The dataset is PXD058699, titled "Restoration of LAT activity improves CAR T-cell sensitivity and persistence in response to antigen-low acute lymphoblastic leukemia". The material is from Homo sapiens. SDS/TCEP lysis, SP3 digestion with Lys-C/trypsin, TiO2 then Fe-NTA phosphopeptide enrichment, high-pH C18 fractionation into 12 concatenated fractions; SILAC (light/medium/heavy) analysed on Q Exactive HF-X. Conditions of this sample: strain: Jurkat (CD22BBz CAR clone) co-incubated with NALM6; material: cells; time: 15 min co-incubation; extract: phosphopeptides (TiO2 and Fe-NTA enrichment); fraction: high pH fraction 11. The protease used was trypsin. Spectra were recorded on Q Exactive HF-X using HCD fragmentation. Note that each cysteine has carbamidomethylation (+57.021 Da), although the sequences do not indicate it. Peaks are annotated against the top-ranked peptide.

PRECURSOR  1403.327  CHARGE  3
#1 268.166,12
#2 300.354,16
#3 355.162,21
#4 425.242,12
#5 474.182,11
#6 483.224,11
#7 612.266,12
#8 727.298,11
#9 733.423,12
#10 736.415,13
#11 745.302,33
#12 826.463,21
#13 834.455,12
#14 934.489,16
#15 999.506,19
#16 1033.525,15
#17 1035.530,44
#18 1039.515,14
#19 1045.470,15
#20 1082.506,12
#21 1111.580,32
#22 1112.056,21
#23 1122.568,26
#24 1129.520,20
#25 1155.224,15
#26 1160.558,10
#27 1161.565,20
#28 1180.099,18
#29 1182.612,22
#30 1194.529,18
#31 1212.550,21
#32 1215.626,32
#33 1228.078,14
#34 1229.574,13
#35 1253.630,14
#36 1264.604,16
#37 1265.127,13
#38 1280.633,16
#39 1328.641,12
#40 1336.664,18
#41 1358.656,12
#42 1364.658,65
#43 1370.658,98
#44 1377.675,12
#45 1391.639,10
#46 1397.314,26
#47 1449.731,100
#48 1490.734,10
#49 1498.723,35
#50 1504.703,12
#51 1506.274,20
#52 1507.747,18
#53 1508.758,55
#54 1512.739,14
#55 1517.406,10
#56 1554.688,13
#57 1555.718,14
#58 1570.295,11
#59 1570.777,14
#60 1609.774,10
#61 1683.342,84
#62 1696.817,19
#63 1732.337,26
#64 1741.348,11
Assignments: y12^2 = 733.423, y14^2 +GE = 826.463, y16^2 +SE = 934.489, y18^2 +S[Phospho]E = 1082.506, y20^2 +GV = 1160.558, y22^2 +AH = 1264.604, y26^2 = 1498.723, y30^2 = 1732.337, b7 = 745.302, b11 = 1212.550, y18-H3PO4^2 = 1033.525, y20-H3PO4^2 = 1111.580, y21-H3PO4^2 = 1180.099, y22-H3PO4^2 = 1215.626, y24-H3PO4^2 = 1336.664, y26-H3PO4^2 = 1449.731, y27-H3PO4^2 = 1506.274, y28-H3PO4^2 = 1570.295, y30-H3PO4^2 = 1683.342, b4-H2O = 355.162, b5-H2O = 483.224, b6-H2O = 612.266, b7-H2O = 727.298, b11-H2O = 1194.529, parent-H3PO4^3 = 1370.658, parent-H2O^3 = 1397.314, internal PVA = 268.166, internal TQED = 474.182
First choice: EAATQEDPEQLPELEAHGVS[Phospho]ESEGEER[Label:13C(6)]PVAEEEILLR[Label:13C(6)] (prob. 0.80) or EAATQEDPEQLPELEAHGVSES[Phospho]EGEER[Label:13C(6)]PVAEEEILLR[Label:13C(6)] (prob. 0.05)
Same sequence; the site is what is uncertain.
From protein: U3 small nucleolar RNA-associated protein 14 homolog A (UTP14A, Q9BVJ6) | Species: Homo sapiens | Precursor neutral mass: 4206.959 Da